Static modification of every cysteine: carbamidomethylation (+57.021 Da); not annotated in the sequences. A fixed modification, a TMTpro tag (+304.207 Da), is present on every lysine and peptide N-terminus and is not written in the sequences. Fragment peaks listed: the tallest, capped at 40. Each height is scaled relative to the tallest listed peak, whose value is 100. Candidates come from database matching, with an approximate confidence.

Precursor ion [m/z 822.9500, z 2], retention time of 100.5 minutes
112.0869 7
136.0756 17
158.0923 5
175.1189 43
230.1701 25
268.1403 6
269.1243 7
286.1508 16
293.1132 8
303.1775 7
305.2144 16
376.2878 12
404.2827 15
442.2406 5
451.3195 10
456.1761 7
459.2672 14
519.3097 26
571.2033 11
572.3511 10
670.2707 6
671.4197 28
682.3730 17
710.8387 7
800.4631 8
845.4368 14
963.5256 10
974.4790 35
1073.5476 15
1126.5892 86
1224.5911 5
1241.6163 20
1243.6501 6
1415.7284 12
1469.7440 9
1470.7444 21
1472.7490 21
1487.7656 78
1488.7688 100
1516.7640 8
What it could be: {"VDYYEVLGVQR": "99%"}
Mods: only the fixed ones; Molecular formula: C69[13C]7H118N16[15N]2O22; Theoretical neutral mass: 1643.8844 Da; Precursor error: +0.7 ppm; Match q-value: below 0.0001; Protein match: DnaJ homolog subfamily B member 6 (DNAJB6, O75190); Location: 2-12; Organism: Homo sapiens; Stretches of unproven order: none
Fragment ions: {"y1": 175.1189, "y2": 303.1775, "y4": 459.2672, "y5": 572.3511, "y6": 671.4197, "y7": 800.4631, "y8": 963.5256, "y9": 1126.5892, "y10": 1241.6163, "b1": 404.2827, "b2": 519.3097, "b3": 682.3730, "b4": 845.4368, "b5": 974.4790, "b6": 1073.5476, "b8": 1243.6501, "y1-17": 158.0923, "y2-17": 286.1508, "y4-17": 442.2406, "y10-17": 1224.5911, "a1": 376.2878, "internal YE": 293.1132, "internal YYE": 456.1761, "internal DYYE": 571.2033, "Imm-R-17": 112.0869, "Imm-Y": 136.0756, "intact tag": 305.2144}

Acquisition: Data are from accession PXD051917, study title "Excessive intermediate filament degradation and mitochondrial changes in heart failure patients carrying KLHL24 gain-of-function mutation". Sample: Homo sapiens. Protease used: trypsin. The fragmentation method was HCD, and the measurements were made on Orbitrap Exploris 480.